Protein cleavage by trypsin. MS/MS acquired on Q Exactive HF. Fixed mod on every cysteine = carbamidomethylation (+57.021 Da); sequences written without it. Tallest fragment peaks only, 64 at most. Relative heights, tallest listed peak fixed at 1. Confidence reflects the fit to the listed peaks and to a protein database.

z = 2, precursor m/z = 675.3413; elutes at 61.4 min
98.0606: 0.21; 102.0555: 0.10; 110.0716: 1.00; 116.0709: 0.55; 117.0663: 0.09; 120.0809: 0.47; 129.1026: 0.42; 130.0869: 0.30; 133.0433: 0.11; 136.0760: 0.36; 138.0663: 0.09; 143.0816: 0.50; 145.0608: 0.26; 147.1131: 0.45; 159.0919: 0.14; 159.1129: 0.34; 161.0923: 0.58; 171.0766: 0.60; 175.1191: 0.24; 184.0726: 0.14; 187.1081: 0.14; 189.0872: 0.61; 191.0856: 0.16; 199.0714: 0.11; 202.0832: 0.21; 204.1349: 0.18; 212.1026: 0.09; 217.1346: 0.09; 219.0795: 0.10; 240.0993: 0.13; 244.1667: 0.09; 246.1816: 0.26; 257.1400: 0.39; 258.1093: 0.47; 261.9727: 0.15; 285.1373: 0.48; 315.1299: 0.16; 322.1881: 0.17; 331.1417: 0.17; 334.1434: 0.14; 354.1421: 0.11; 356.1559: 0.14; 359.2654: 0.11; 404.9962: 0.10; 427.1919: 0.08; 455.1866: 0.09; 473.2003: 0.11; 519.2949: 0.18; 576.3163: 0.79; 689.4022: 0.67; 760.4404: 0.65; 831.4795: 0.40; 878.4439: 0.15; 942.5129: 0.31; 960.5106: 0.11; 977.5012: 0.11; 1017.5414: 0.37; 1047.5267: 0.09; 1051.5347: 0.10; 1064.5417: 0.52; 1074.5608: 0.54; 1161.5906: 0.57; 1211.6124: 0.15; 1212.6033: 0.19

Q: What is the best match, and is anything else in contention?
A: STSGGT(+27.99)AALGCLVK
Conf.: probable

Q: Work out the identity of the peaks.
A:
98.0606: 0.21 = unassigned; 102.0555: 0.10 = unassigned; 110.0716: 1.00 = unassigned; 116.0709: 0.55 = unassigned; 117.0663: 0.09 = internal SG-CO; 120.0809: 0.47 = unassigned; 129.1026: 0.42 = y1-H2O+; 130.0869: 0.30 = y1-NH3+; 133.0433: 0.11 = immonium C(cam); 136.0760: 0.36 = unassigned; 138.0663: 0.09 = unassigned; 143.0816: 0.50 = internal AA; 145.0608: 0.26 = internal SG; 147.1131: 0.45 = y1+; 159.0919: 0.14 = unassigned; 159.1129: 0.34 = unassigned; 161.0923: 0.58 = a2+; 171.0766: 0.60 = b2-H2O+; 175.1191: 0.24 = unassigned; 184.0726: 0.14 = internal SGG-H2O; 187.1081: 0.14 = unassigned; 189.0872: 0.61 = b2+; 191.0856: 0.16 = unassigned; 199.0714: 0.11 = unassigned; 202.0832: 0.21 = internal SGG; 204.1349: 0.18 = unassigned; 212.1026: 0.09 = unassigned; 217.1346: 0.09 = unassigned; 219.0795: 0.10 = unassigned; 240.0993: 0.13 = unassigned; 244.1667: 0.09 = unassigned; 246.1816: 0.26 = y2+; 257.1400: 0.39 = unassigned; 258.1093: 0.47 = b3-H2O+; 261.9727: 0.15 = unassigned; 285.1373: 0.48 = unassigned; 315.1299: 0.16 = b4-H2O+; 322.1881: 0.17 = unassigned; 331.1417: 0.17 = internal LGC; 334.1434: 0.14 = unassigned; 354.1421: 0.11 = unassigned; 356.1559: 0.14 = unassigned; 359.2654: 0.11 = y3+; 404.9962: 0.10 = unassigned; 427.1919: 0.08 = unassigned; 455.1866: 0.09 = unassigned; 473.2003: 0.11 = unassigned; 519.2949: 0.18 = y4+; 576.3163: 0.79 = y5+; 689.4022: 0.67 = y6+; 760.4404: 0.65 = y7+; 831.4795: 0.40 = y8+; 878.4439: 0.15 = unassigned; 942.5129: 0.31 = y9-H2O+; 960.5106: 0.11 = y9+; 977.5012: 0.11 = unassigned; 1017.5414: 0.37 = y10+; 1047.5267: 0.09 = unassigned; 1051.5347: 0.10 = unassigned; 1064.5417: 0.52 = unassigned; 1074.5608: 0.54 = y11+; 1161.5906: 0.57 = y12+; 1211.6124: 0.15 = unassigned; 1212.6033: 0.19 = unassigned

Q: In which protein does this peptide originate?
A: Immunoglobulin gamma-1 heavy chain (P0DOX5), residues 136 to 149; it is shared, with other genes numbering 2.